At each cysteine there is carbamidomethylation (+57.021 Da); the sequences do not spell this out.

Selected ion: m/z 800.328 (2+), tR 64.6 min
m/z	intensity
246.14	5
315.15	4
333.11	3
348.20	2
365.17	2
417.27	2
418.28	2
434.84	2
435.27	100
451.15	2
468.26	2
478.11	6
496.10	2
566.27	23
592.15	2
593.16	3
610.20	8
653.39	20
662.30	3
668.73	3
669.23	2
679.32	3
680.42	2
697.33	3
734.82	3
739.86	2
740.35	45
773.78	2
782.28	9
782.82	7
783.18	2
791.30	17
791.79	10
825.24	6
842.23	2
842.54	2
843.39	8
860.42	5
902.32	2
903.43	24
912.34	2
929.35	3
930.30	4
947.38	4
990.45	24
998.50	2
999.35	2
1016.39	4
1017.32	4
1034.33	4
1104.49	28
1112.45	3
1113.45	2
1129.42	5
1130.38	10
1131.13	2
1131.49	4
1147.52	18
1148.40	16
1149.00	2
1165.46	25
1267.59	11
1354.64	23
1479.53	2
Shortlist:
  MNSYNSYSSMPYR (0.99)
Chemical formula: C68H98N18O23S2 | Theoretical neutral mass: 1598.6494 Da | Protein: Uncharacterized protein (AB1Y20_014688, A0AB34IBK7) | Taxon: Prymnesium parvum | Neutral mass: 1598.641 Da
Ion assignments:
b2: 246.14
b3-H2O: 315.15
b3: 333.11
y3-H2O: 417.27
y3: 435.27
a4: 468.26
b4-H2O: 478.11
y4: 566.27
b5-NH3: 593.16
b5: 610.20
y5: 653.39
b6-H2O: 679.32
b6: 697.33
y12++: 734.82
y6: 740.35
prec-H2O++: 791.30
b7-NH3: 843.39
b7: 860.42
y7: 903.43
b8-H2O: 929.35
b8-NH3: 930.30
b8: 947.38
y8: 990.45
b9-H2O: 1016.39
b9: 1034.33
y9: 1104.49
b10-H2O: 1147.52
b10: 1165.46
y10: 1267.59
y11: 1354.64

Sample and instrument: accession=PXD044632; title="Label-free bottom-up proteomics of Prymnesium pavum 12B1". The sample was sourced from Prymnesium parvum. Sample conditions: strain: 12B1; material: lyophilized cell pellet; extract: tryptic peptides (urea/SDS lysate). Digestion: trypsin. The instrument was Orbitrap Fusion, and the fragmentation method was CID. Fragment masses are of low resolution, good to about 0.5 m/z.